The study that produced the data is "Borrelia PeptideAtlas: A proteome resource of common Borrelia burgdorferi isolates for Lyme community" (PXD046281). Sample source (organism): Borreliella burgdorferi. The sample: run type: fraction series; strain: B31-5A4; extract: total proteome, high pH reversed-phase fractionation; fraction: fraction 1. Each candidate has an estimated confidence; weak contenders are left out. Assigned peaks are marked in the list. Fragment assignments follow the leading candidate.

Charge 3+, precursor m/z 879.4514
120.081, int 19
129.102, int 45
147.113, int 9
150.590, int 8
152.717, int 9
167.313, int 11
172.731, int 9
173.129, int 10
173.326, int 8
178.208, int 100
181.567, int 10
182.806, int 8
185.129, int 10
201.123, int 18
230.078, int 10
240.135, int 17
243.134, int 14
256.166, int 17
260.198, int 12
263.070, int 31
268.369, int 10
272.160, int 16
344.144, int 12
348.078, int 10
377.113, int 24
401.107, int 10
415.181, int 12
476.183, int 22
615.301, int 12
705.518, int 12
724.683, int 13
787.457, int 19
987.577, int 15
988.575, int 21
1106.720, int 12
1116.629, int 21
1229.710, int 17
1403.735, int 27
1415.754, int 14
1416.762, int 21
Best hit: none found
Precursor neutral mass: 2635.332 Da